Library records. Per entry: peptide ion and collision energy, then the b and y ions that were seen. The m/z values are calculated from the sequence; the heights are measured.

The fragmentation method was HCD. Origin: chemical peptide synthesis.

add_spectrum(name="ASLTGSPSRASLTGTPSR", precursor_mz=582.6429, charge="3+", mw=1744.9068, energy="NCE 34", msms={159.076: (11, "b2"), 175.119: (11, "y1"), 272.160: (2, "b3"), 359.204: (6, "y3"), 373.208: (5, "b4"), 460.251: (3, "y4"), 517.273: (9, "y5"), 615.328: (32, "b13(2+)"), 615.333: (32, "y12(2+)"), 618.321: (7, "y6"), 658.849: (19, "y13(2+)"), 687.360: (90, "y14(2+)"), 731.405: (3, "y7"), 737.884: (100, "y15(2+)"), 742.889: (8, "b16(2+)"), 794.426: (17, "y16(2+)"), 818.437: (5, "y8"), 837.942: (4, "y17(2+)"), 857.448: (2, "b9"), 889.474: (4, "y9"), 1015.517: (3, "b11")})

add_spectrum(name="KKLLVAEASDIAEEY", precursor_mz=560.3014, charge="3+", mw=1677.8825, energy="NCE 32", msms={129.102: (8, "b2(2+)"), 182.081: (100, "y1"), 242.186: (1, "b4(2+)"), 257.197: (2, "b2"), 291.721: (1, "b5(2+)"), 311.124: (6, "y2"), 327.239: (1, "b6(2+)"), 370.281: (1, "b3"), 391.760: (1, "b7(2+)"), 427.279: (1, "b8(2+)"), 440.166: (1, "y3"), 470.795: (1, "b9(2+)"), 483.365: (3, "b4"), 528.308: (21, "b10(2+)"), 582.434: (7, "b5"), 584.850: (12, "b11(2+)"), 620.369: (12, "b12(2+)"), 653.471: (4, "b6"), 684.890: (9, "b13(2+)"), 749.412: (4, "b14(2+)"), 782.513: (4, "b7"), 853.551: (3, "b8"), 940.583: (1, "b9"), 1055.609: (8, "b10"), 1168.694: (4, "b11"), 1239.731: (2, "b12"), 1368.773: (1, "b13")})

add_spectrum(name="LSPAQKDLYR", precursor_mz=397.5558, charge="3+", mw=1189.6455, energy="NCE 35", msms={175.119: (100, "y1"), 201.123: (51, "b2"), 338.182: (42, "y2"), 447.246: (51, "y7(2+)"), 451.266: (62, "y3"), 495.772: (93, "y8(2+)"), 539.288: (10, "y9(2+)"), 566.293: (92, "y4"), 694.388: (92, "y5"), 822.447: (59, "y6"), 893.484: (59, "y7")})

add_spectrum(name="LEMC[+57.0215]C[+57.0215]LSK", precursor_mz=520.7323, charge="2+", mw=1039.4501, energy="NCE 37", msms={147.113: (100, "y1"), 234.145: (48, "y2"), 243.134: (81, "b2"), 347.229: (18, "y3"), 507.260: (62, "y4"), 667.290: (56, "y5"), 798.331: (95, "y6"), 927.373: (36, "y7")})

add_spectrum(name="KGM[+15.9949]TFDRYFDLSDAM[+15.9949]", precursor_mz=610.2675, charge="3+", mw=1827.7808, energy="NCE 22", msms={166.053: (72, "y1"), 237.090: (35, "y2"), 352.117: (13, "y3"), 439.149: (4, "y4"), 581.771: (4, "b9(2+)"), 639.285: (7, "b10(2+)"), 695.827: (14, "b11(2+)"), 739.343: (11, "b12(2+)"), 796.856: (49, "b13(2+)"), 832.375: (100, "b14(2+)")})

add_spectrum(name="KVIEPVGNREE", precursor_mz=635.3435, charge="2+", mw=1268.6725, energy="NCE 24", msms={148.060: (6, "y1"), 228.171: (17, "b2"), 341.255: (16, "b3"), 400.698: (8, "y7(2+)"), 470.297: (39, "b4"), 497.296: (5, "b9(2+)"), 521.762: (6, "y9(2+)"), 571.296: (4, "y10(2+)"), 604.269: (7, "y5"), 703.337: (4, "y6"), 800.390: (100, "y7"), 929.432: (31, "y8"), 1042.516: (54, "y9"), 1141.585: (17, "y10")})

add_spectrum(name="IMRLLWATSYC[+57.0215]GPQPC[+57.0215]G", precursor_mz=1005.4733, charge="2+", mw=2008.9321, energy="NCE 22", msms={236.070: (6, "y2"), 333.123: (100, "y3"), 401.233: (2, "b3"), 514.317: (2, "b4"), 558.234: (6, "y5"), 615.255: (13, "y6"), 627.401: (11, "b5"), 775.286: (10, "y7"), 813.480: (12, "b6"), 839.416: (4, "b14(2+)"), 884.518: (13, "b7"), 887.942: (2, "b15(2+)"), 938.349: (4, "y8"), 967.957: (3, "b16(2+)"), 985.565: (14, "b8"), 1025.381: (5, "y9"), 1072.597: (5, "b9"), 1126.429: (7, "y10"), 1197.466: (6, "y11"), 1235.661: (12, "b10"), 1383.546: (6, "y12"), 1395.691: (15, "b11"), 1452.713: (10, "b12"), 1677.824: (53, "b14")})

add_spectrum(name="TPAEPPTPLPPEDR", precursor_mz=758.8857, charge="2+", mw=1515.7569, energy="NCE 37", msms={175.119: (41, "y1"), 199.108: (45, "b2"), 270.145: (43, "b3"), 290.146: (16, "y2"), 399.187: (33, "b4"), 516.241: (10, "y4"), 559.796: (15, "y10(2+)"), 613.294: (100, "y5"), 823.431: (37, "y7"), 924.479: (14, "y8"), 1021.531: (15, "y9"), 1118.584: (32, "y10")})

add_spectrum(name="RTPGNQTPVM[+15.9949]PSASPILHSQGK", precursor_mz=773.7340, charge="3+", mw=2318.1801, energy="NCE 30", msms={147.113: (6, "y1"), 204.134: (6, "y2"), 258.156: (19, "b2"), 327.670: (7, "b6(2+)"), 332.193: (5, "y3"), 378.193: (31, "b7(2+)"), 419.225: (18, "y4"), 426.720: (17, "b8(2+)"), 440.256: (18, "y8(2+)"), 476.254: (19, "b9(2+)"), 483.772: (10, "y9(2+)"), 519.291: (2, "y10(2+)"), 526.273: (6, "b5"), 549.772: (25, "b10(2+)"), 556.284: (27, "y5"), 562.807: (7, "y11(2+)"), 611.333: (43, "y12(2+)"), 654.332: (22, "b6"), 669.368: (18, "y6"), 684.851: (19, "y13(2+)"), 755.379: (100, "b7"), 782.452: (5, "y7"), 782.911: (13, "y15(2+)"), 833.435: (4, "y16(2+)"), 879.505: (52, "y8"), 951.501: (57, "b9"), 966.537: (28, "y9"), 1037.574: (23, "y10"), 1098.536: (41, "b10"), 1124.606: (12, "y11"), 1221.659: (99, "y12"), 1353.658: (5, "b13"), 1368.694: (9, "y13"), 1440.690: (4, "b14")})

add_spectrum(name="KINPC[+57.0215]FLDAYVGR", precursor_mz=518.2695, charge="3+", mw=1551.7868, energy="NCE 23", msms={175.119: (11, "y1"), 232.140: (17, "y2"), 247.640: (8, "y4(2+)"), 307.160: (11, "b5(2+)"), 331.209: (44, "y3"), 340.672: (7, "y6(2+)"), 356.229: (18, "b3"), 380.694: (8, "b6(2+)"), 397.214: (7, "y7(2+)"), 494.272: (72, "y4"), 494.750: (14, "b8(2+)"), 530.268: (10, "b9(2+)"), 565.309: (53, "y5"), 599.290: (25, "y10(2+)"), 613.313: (40, "b5"), 680.336: (100, "y6"), 760.381: (67, "b6"), 793.420: (17, "y7"), 873.465: (13, "b7"), 988.492: (11, "b8")})

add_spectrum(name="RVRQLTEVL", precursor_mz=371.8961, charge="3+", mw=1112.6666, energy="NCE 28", msms={132.102: (17, "y1"), 231.170: (1, "y2"), 270.672: (1, "b4(2+)"), 327.214: (1, "b5(2+)"), 377.738: (6, "b6(2+)"), 412.278: (1, "b3"), 442.259: (100, "b7(2+)"), 491.793: (11, "b8(2+)"), 540.336: (1, "b4"), 883.511: (2, "b7")})

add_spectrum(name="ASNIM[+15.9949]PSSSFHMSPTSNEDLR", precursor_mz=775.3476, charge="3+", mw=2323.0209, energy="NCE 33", msms={159.076: (10, "b2"), 175.119: (13, "y1"), 273.119: (40, "b3"), 288.203: (79, "y2"), 386.203: (25, "b4"), 403.230: (5, "y3"), 466.228: (5, "y8(2+)"), 532.273: (2, "y4"), 533.239: (11, "b5"), 643.793: (13, "y11(2+)"), 646.315: (4, "y5"), 717.324: (5, "b7"), 717.328: (5, "y12(2+)"), 733.348: (9, "y6"), 760.844: (4, "y13(2+)"), 804.356: (9, "b8"), 804.360: (9, "y14(2+)"), 834.395: (7, "y7"), 847.876: (11, "y15(2+)"), 896.402: (100, "y16(2+)"), 931.448: (60, "y8"), 961.406: (5, "b18(2+)"), 969.920: (23, "y17(2+)"), 1018.480: (55, "y9"), 1026.462: (4, "y18(2+)"), 1149.521: (35, "y10"), 1286.579: (18, "y11"), 1433.648: (3, "y12")})

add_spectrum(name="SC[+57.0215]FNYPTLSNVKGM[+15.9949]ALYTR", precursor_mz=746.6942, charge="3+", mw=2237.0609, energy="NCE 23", msms={175.119: (1, "y1"), 248.070: (37, "b2"), 276.167: (1, "y2"), 395.138: (7, "b3"), 439.230: (2, "y3"), 509.181: (10, "b4"), 584.811: (2, "y10(2+)"), 628.327: (6, "y11(2+)"), 672.245: (17, "b5"), 684.869: (1, "y12(2+)"), 783.919: (100, "y14(2+)"), 827.408: (6, "y7"), 865.451: (20, "y15(2+)"), 922.472: (24, "y16(2+)"), 955.503: (4, "y8"), 996.006: (41, "y17(2+)"), 1168.614: (1, "y10")})

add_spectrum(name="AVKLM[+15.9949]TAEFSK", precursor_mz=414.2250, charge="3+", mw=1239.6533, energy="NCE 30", msms={147.113: (34, "y1"), 171.113: (24, "b2"), 191.110: (1, "y3(2+)"), 234.145: (56, "y2"), 280.167: (5, "b5(2+)"), 291.150: (1, "y5(2+)"), 299.208: (3, "b3"), 330.691: (4, "b6(2+)"), 366.210: (1, "b7(2+)"), 381.213: (42, "y3"), 412.292: (10, "b4"), 415.192: (2, "y7(2+)"), 430.731: (2, "b8(2+)"), 471.734: (3, "y8(2+)"), 510.256: (38, "y4"), 535.781: (100, "y9(2+)"), 559.327: (6, "b5"), 581.293: (24, "y5"), 585.315: (33, "y10(2+)"), 660.375: (6, "b6"), 682.341: (20, "y6"), 829.376: (13, "y7"), 860.455: (5, "b8"), 942.460: (19, "y8"), 1070.555: (1, "y9")})